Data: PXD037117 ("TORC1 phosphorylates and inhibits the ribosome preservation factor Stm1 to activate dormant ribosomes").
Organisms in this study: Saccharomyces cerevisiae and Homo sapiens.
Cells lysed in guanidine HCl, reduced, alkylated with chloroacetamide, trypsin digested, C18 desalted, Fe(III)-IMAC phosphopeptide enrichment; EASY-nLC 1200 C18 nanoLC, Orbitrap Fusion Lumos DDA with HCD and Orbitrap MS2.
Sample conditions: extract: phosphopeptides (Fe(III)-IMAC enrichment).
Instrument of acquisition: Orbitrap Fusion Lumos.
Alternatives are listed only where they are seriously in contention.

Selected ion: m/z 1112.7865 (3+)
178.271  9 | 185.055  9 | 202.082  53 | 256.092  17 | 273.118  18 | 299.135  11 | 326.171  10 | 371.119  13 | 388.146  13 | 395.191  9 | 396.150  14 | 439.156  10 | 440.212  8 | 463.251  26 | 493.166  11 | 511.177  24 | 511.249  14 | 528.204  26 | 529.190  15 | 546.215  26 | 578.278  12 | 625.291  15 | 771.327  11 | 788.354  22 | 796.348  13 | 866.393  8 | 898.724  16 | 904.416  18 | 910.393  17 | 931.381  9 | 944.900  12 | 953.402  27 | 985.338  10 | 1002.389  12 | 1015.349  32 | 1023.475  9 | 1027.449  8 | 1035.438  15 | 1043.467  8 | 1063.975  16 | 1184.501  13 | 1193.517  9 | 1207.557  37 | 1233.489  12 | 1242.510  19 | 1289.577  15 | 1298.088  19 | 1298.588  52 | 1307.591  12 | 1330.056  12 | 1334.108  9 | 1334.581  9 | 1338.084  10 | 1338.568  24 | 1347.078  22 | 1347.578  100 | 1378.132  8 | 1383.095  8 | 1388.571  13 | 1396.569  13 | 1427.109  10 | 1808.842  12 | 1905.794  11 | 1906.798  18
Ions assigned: nothing assigned
ID: unassigned
Observed mass: 3335.338 Da